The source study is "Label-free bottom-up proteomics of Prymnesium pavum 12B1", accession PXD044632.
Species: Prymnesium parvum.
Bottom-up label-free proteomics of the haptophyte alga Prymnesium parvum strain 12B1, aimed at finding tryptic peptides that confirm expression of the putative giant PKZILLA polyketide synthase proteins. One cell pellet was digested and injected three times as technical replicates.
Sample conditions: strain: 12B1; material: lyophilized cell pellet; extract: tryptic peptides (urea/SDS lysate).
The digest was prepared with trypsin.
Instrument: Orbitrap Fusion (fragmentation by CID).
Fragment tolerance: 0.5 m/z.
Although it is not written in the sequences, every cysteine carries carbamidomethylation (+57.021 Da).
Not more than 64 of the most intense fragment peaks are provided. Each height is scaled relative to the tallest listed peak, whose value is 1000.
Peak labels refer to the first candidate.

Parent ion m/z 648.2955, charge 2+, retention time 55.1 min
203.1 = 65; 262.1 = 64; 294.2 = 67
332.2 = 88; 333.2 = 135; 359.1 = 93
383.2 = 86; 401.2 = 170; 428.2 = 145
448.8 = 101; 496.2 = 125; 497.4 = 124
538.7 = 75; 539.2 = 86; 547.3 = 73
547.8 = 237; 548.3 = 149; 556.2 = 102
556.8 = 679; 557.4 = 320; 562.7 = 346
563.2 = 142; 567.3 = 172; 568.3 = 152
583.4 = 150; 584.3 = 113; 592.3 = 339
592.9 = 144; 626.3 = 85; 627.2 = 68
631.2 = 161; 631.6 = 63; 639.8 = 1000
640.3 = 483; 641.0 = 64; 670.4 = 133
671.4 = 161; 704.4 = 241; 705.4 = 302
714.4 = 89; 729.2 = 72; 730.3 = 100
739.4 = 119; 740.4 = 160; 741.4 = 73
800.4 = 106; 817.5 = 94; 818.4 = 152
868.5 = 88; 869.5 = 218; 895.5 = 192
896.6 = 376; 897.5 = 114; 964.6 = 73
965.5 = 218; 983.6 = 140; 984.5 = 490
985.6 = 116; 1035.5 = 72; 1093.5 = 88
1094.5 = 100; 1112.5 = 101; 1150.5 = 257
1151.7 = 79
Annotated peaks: 262.1 is y2, 333.2 is y3, 496.2 is y4, 567.3 is y5, 704.4 is y6, 817.5 is y7, 964.6 is y8, 1093.5 is y9, 547.3 is y9^2+, 203.1 is b2, 332.2 is b3, 592.3 is b5, 729.2 is b6, 800.4 is b7, 640.3 is precursor-NH3^2+
Matches:
1. SDEFLHAYADK (0.99)
Molecular formula: C58H82N14O20 | Error: -5.0 ppm | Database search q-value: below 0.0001 | Source protein: EF-hand domain-containing protein (AB1Y20_020672, A0AB34JY38) | Precursor neutral mass: 1294.576 Da